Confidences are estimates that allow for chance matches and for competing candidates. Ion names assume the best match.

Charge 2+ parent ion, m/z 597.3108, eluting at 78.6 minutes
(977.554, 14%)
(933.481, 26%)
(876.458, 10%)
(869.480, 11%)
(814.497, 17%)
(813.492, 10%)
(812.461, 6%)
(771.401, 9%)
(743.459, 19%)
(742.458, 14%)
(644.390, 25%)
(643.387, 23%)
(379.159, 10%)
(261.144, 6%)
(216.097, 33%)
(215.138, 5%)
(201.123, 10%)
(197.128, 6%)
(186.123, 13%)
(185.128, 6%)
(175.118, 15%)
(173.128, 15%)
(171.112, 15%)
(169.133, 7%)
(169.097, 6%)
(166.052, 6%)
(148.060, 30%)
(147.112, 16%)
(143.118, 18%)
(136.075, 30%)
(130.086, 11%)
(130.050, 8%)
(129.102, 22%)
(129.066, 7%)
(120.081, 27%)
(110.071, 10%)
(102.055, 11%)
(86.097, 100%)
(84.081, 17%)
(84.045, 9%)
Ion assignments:
| m/z | ion |
|---|---|
| 148.060 | y1 +E |
| 261.144 | y2 +L |
| 876.458 | b8 |
| 933.481 | b9 +G |
| 130.050 | y1-18 |
| 812.461 | b8-64 |
| 869.480 | b9-64 |
| 84.045 | imm E-18 |
| 86.097 | imm L/I |
| 102.055 | imm E |
First choice: STSLRM[Oxidation]LAGLE
Probability: 45%
Alternative assignments: anything else, 55%

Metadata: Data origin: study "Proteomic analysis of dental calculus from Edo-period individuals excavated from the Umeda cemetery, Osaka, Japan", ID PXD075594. Calculus (<10 mg) decalcified with EDTA (Tryps-IN protocol); EDTA supernatant and washed pellet fractions digested with trypsin and Lys-C, C18 StageTip cleanup; LC-MS/MS on Orbitrap Q Exactive Plus. Experimental condition: organism: Homo sapiens; material: dental calculus (archaeological). Proteins were subjected to digestion with trypsin. MS2 spectra: HCD, acquired on Q Exactive Plus.